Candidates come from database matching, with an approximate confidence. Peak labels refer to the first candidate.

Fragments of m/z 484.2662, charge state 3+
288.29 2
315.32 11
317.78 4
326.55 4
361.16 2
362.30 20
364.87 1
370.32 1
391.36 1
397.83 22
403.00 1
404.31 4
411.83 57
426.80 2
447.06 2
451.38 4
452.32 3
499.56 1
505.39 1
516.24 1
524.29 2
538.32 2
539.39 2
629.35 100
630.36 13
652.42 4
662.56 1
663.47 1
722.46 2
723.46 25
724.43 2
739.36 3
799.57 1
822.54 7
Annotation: 629.35 y5, 315.32 y5^2, 524.29 y9^2, 404.31 b1 +(+304.21)-V, 652.42 b3 +TM(+15.99), 723.46 b4 +A, 362.30 b4^2, 822.54 b5 +V, 411.83 b5^2, 451.38 b6-18^2, 630.36 y5+i, 724.43 b4+i
Sequence: (+304.21)-VTM(+15.99)AVPEDLR
Reliability: 99%
Alternative assignments: none
Molecular formula: C55[13C]7H107N16[15N]O20S; Monoisotopic mass: 1449.7804 Da; Matched intensity: 80%; Measured neutral mass: 1449.777 Da

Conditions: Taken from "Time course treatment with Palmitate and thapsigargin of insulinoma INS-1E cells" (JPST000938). Sample species: Rattus rattus. Sample conditions: material: INS-1E insulinoma cells; strain: INS-1E. Enzyme: trypsin. The mass spectrometer used was LTQ Orbitrap Velos, with CID as the fragmentation method. Fragment m/z values are accurate only to about 0.5.